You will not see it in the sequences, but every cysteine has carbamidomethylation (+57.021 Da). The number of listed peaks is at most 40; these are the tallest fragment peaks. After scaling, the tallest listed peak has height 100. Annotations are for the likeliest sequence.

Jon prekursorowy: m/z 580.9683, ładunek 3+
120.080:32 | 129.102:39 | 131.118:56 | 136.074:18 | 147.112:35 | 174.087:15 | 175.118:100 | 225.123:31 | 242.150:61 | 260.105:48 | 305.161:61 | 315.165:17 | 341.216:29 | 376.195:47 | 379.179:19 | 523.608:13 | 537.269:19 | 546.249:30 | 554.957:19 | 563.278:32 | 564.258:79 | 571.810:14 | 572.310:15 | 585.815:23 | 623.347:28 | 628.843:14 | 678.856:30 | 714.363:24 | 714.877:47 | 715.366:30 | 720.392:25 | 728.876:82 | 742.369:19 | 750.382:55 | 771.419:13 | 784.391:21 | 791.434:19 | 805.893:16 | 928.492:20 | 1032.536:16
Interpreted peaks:
  242.150 b2
  750.382 y13++
  714.877 y12++
  129.102 y1-H2O
  147.112 y1
  120.080 imm. F
  225.123 b2-NH3
  720.392 y6
  585.815 y10++
  928.492 y8
  742.369 b6
  791.434 y7
  805.893 y14-NH3++
Candidate peptides:
1. LQAEEK(carb)AHAFAVQQK, good, 90%
Elemental formula: C76H121N23O24
Monoisotopic mass: 1739.8955 Da
Taxon: Homo sapiens
Neutral mass: 1739.883 Da

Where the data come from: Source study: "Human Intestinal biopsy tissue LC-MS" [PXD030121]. The sample material stems from Homo sapiens. Digestion of the proteins employed trypsin. Mass spectrometer: Orbitrap Exploris 480. Fragmentation method: HCD.